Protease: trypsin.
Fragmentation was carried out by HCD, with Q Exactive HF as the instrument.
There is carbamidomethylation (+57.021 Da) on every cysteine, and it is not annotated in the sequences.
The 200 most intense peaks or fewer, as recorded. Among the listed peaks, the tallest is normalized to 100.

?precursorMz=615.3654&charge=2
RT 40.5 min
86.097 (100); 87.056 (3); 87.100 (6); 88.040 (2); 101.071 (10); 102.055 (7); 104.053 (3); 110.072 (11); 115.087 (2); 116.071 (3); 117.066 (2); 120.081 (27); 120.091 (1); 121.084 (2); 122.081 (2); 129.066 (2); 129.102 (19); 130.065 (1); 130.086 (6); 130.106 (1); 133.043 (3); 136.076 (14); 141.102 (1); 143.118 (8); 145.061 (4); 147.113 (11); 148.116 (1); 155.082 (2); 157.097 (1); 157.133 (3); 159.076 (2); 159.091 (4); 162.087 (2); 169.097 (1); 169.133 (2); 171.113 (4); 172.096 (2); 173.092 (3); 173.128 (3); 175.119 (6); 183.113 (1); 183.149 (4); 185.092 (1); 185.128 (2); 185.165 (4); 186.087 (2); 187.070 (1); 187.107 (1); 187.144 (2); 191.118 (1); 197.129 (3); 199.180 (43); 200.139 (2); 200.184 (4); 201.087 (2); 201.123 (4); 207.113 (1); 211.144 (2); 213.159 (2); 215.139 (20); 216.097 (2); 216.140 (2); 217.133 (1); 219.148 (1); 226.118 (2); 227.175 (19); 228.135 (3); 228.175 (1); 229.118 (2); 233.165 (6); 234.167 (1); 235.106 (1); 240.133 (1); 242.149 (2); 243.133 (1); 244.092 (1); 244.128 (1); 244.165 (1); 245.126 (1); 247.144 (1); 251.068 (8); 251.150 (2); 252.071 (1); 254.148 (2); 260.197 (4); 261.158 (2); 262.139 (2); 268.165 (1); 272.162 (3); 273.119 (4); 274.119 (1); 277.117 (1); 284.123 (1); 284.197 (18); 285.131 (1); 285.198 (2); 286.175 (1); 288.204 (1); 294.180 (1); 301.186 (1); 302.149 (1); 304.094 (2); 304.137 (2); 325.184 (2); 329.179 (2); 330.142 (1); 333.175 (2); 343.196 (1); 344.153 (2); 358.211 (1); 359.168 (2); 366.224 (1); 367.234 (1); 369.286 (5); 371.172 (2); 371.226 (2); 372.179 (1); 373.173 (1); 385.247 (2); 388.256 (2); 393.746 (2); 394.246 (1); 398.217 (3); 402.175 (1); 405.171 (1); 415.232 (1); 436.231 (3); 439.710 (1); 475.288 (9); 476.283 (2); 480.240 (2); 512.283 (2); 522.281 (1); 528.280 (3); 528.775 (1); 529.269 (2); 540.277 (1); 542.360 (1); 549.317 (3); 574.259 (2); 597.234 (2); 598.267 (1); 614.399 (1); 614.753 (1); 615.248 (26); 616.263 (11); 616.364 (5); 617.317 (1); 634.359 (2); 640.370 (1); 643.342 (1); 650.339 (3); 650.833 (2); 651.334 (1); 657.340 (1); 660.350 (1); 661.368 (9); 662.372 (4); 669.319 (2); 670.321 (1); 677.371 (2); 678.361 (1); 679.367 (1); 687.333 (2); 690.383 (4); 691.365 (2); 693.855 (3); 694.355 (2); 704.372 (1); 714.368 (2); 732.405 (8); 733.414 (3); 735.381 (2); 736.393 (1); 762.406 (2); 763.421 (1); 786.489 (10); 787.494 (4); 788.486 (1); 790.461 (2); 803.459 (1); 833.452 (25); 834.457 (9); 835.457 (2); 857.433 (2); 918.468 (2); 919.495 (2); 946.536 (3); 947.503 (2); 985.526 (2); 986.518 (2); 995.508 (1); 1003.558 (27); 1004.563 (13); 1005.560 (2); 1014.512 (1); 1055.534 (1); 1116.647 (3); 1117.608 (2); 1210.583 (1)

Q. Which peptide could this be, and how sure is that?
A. LLGITAWSQLK
Certainty: near certain
Lower-ranked matches: none

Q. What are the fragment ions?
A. 147.113 -> y1 +K; 260.197 -> y2 +L; 388.256 -> y3 +Q; 475.288 -> y4 +S; 661.368 -> y5 +W; 732.405 -> y6 +A; 833.452 -> y7 +T; 946.536 -> y8 +I; 1003.558 -> y9 +G; 1116.647 -> y10 +L; 227.175 -> b2 +LL; 284.197 -> b3 +G; 129.102 -> y1-H2O; 130.086 -> y1-NH3; 371.226 -> y3-NH3; 199.180 -> a2; 143.118 -> internal LG-CO; 155.082 -> internal TA-H2O; 171.113 -> internal LG; 173.092 -> internal TA; 187.144 -> internal IT-CO; 197.129 -> internal IT-H2O; 215.139 -> internal IT; 216.097 -> internal SQ; 242.149 -> internal QL; 254.148 -> internal GIT-H2O; 268.165 -> internal ITA-H2O; 272.162 -> internal GIT; 274.119 -> internal WS; 286.175 -> internal ITA; 343.196 -> internal GITA; 385.247 -> internal LGIT; 402.175 -> internal WSQ; 86.097 -> L/I immonium; 101.071 -> Q immonium; 159.091 -> W immonium; 87.100 -> L/I immonium+i; 130.106 -> y1-H2O+i; 148.116 -> y1+i; 200.184 -> a2+i; 216.140 -> internal IT+i; 285.198 -> b3+i; 662.372 -> y5+i; 733.414 -> y6+i; 834.457 -> y7+i; 835.457 -> y7+2i; 1004.563 -> y9+i; 1005.560 -> y9+2i

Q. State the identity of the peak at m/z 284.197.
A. That peak, m/z 284.197, is b3: the first 3 residues (LLG), charge 1+.

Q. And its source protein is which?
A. Tumor protein D54 (PMEA_00004346, A0AAU9Y2T9, Pocillopora meandrina), residues 80 to 90.

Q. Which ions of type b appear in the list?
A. b2 and b3.

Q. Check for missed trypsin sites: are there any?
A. Missed sites: 0.